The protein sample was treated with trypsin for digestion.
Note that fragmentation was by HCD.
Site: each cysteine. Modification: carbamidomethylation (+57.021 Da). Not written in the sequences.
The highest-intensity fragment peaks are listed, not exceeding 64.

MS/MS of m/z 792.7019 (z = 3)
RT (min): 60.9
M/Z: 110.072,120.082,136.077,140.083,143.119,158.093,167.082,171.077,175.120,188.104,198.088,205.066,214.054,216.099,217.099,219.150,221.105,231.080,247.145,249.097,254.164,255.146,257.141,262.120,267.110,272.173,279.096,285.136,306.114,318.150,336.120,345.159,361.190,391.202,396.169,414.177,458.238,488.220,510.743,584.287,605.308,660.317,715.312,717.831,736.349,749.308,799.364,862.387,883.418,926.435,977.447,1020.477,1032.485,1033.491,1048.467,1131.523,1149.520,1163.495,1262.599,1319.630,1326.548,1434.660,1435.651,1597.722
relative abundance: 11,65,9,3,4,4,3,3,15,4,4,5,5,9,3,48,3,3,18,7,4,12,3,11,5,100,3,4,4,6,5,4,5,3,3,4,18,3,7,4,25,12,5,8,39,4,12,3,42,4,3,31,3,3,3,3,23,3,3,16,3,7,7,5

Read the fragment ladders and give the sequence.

The precursor sits at m/z 792.7019 with charge 3+, so the neutral mass is 2375.084 Da.

y ladder as read from the C-terminus, with water plus a proton (19.018) as the base:
y1 175.120: +156.102 = R
y2 272.173: +97.053 = P
y? 458.238: +186.065 = a gap consistent with W, or A + D, or E + G
y? 605.308: +147.070 = F
y? 736.349: +131.041 = M
y? 883.418: +147.069 = F
y? 1020.477: +137.059 = H
y? 1149.520: +129.043 = E
y? 1262.599: +113.079 = L/I
y? 1319.630: +57.031 = G
y? 1434.660: +115.030 = D
y? 1597.722: +163.062 = Y
Final y -> MH+: 778.37 = a gap (residues unknown)

b series from the N-terminal end, starting value H+ (1.007):
b2 247.145: +246.138 = a gap consistent with F + V
b3 361.190: +114.045 = N

Across the two ladders, b 361.190 to the complement of y 1597.722: 418.19 = a gap (residues unknown)

The steps fix <246.138>N<418.19>YDGLEHFMF<186.065>PR, where a mass stands for residues that they leave open. L = Leu or Ile.

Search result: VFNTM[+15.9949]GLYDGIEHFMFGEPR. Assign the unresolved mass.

- VF: calculated 246.137, observed 246.138
- TM[+15.9949]GL: calculated 418.189, observed 418.19
- GE: calculated 186.064, observed 186.065
Whole peptide: calculated 2375.071 Da, measured 2375.084.

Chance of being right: 99%
Fragment annotation:
- 272.17: y2
- 120.08: immonium F
- 219.15: a2
- 883.42: y7
- 736.35: y6
- 1020.48: y8
- 605.31: y5
- 1149.52: y9
- 247.15: b2
- 458.24: y4
- 1319.63: y11
- 175.12: y1
- 255.15: y2-NH3
- 660.32: y11++
- 799.36: y13++
- 110.07: immonium H
- 262.12: int(FN)
- 216.10: int(NT)
- 136.08: immonium Y
- 717.83: y12++
- 510.74: y8++
- 1435.65: y12 isotope
- 249.10: int(EH-H2O)
- 1434.66: y12
- 318.15: int(M[+15.9949]GL)
- 1597.72: y13
- 361.19: b3
- 267.11: int(EH)
- 336.12: int(YDG)
- 205.07: int(M[+15.9949]G)
- 254.16: y2-H2O
- 414.18: int(EHF)
- 285.14: int(HF)
- 306.11: int(TM[+15.9949]G)
- 198.09: int(NT-H2O)
- 158.09: y1-NH3
- 188.10: int(NT-CO)
- 1262.60: y10
- 396.17: int(EHF-H2O)
- 257.14: int(HF-CO)